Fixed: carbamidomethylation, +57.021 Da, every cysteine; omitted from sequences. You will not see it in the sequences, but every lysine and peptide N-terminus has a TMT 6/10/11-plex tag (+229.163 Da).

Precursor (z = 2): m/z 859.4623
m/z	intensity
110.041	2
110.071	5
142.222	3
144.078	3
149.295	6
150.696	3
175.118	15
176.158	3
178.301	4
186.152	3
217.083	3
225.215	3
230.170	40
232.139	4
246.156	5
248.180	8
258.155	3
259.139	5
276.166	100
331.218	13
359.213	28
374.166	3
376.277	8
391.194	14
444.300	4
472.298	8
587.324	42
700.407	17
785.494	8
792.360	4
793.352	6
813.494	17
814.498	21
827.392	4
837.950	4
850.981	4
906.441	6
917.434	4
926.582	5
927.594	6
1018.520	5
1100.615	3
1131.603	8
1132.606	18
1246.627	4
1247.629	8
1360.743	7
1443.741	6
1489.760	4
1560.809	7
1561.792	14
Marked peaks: y1 = 175.118; TD internal = 217.083; whole tag = 230.170; y2-H2O = 258.155; y2-NH3 = 259.139; y2 = 276.166; a1 = 331.218; b1 = 359.213; y3-NH3 = 374.166; y3 = 391.194; a2 = 444.300; b2 = 472.298; b3 = 587.324; b4 = 700.407; a5 = 785.494; b5 = 813.494; b6 = 926.582; y9 = 1018.520; y10 = 1131.603; y11 = 1246.627
Plausible peptides:
* EIDLLLGQTDDTR (99%)
Monoisotopic mass: 1716.9097 Da
Error: +0.2 ppm
Matched intensity: 65%
Bond coverage: 9 of 12
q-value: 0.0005
Observed mass: 1716.910 Da
Residues whose order the peaks leave open: G7-D10

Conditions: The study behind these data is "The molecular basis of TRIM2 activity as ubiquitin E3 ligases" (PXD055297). The study covers Homo sapiens and Mus musculus. Sample conditions: method: TMT isobaric labelling, high pH reversed-phase fractionation, nanoLC-MS/MS DDA; fraction: fraction 10. The protease here was trypsin. Precursors were fragmented using HCD.